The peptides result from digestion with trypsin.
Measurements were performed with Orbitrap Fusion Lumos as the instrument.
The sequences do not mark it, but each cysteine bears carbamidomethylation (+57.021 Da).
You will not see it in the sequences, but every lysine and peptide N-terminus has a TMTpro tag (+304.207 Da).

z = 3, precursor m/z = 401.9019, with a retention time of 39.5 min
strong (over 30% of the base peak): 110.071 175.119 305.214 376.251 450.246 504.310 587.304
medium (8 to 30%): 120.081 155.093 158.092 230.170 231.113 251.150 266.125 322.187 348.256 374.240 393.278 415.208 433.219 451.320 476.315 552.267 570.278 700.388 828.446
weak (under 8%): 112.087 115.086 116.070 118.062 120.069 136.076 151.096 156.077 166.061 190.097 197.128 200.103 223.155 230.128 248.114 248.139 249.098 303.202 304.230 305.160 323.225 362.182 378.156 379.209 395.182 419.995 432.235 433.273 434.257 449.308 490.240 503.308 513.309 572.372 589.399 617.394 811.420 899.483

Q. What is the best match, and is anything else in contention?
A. AQIHQFR
ID confidence: confident

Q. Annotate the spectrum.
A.
m/z 110.071: immonium H
m/z 112.087: immonium R-NH3
m/z 120.081: immonium F
m/z 158.092: y1-NH3
m/z 175.119: y1
m/z 223.155: internal IH-CO
m/z 251.150: internal IH
m/z 266.125: internal HQ
m/z 305.160: y2-NH3
m/z 305.214: tag ion
m/z 322.187: y2
m/z 348.256: a1
m/z 376.251: b1
m/z 379.209: internal QIH
m/z 432.235: y3-H2O
m/z 433.219: y3-NH3
m/z 450.246: y3
m/z 476.315: a2
m/z 504.310: b2
m/z 570.278: y4-NH3
m/z 587.304: y4
m/z 589.399: a3
m/z 617.394: b3
m/z 700.388: y5
m/z 811.420: y6-NH3
m/z 828.446: y6

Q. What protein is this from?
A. Cullin-4B (Cul4b, A2A432), residues 327 to 333.

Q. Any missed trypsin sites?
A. It has none.

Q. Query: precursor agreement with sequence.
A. The m/z should be 401.9021 in theory, so the error is -0.5 ppm.

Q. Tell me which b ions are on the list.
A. b1, b2 and b3.